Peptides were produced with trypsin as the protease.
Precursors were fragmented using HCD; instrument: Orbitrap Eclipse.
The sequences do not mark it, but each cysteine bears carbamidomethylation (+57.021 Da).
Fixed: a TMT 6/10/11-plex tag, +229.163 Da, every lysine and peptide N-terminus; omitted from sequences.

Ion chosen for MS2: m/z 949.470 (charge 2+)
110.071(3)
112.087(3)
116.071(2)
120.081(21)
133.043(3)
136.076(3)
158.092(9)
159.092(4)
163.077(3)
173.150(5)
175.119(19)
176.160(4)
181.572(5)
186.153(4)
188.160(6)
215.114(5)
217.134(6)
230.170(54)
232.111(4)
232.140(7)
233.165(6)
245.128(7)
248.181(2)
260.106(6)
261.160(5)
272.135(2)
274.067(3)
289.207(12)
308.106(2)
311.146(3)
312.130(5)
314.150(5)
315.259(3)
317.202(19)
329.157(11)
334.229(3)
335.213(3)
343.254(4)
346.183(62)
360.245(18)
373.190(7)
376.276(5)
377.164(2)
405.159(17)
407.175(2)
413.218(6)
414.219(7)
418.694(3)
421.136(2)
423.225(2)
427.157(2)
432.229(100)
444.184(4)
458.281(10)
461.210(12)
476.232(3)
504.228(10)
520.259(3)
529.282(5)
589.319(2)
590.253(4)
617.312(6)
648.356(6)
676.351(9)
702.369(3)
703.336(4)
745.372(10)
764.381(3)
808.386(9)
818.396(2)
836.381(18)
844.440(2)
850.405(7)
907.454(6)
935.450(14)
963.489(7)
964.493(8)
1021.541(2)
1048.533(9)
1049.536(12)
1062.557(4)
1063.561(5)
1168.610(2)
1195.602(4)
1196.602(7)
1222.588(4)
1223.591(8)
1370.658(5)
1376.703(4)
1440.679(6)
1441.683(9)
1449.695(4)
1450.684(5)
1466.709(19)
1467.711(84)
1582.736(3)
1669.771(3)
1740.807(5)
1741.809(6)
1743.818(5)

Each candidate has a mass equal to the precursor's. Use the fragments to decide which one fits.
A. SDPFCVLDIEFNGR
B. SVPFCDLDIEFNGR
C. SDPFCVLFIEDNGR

C, sequence SDPFCVLFIEDNGR.

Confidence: 99%
Annotated peaks: 175.119 y1 | 232.140 y2 | 346.183 y3 | 461.210 y4 | 590.253 y5 | 703.336 y6 | 850.405 y7 | 963.489 y8 | 1062.557 y9 | 1222.588 y10 | 1466.709 y12 | 317.202 b1 | 432.229 b2 | 529.282 b3 | 676.351 b4 | 836.381 b5 | 935.450 b6 | 1048.533 b7 | 1195.602 b8 | 158.092 y1-17 | 215.114 y2-17 | 329.157 y3-17 | 444.184 y4-17 | 1449.695 y12-17 | 414.219 b2-18 | 289.207 a1 | 648.356 a4 | 808.386 a5 | 907.454 a6 | 217.134 internal-PF-28 | 232.111 internal-CV-28 | 233.165 internal-LF-28 | 245.128 internal-PF | 260.106 internal-CV | 261.160 internal-LF | 308.106 internal-FC | 373.190 internal-CVL | 405.159 internal-PFC | 407.175 internal-FCV | 504.228 internal-PFCV | 520.259 internal-FCVL | 617.312 internal-PFCVL | 764.381 internal-PFCVLF | 112.087 imm(R-17) | 120.081 imm(F) | 133.043 imm(C(cam)) | 230.170 tag ion | 964.493 y8 13C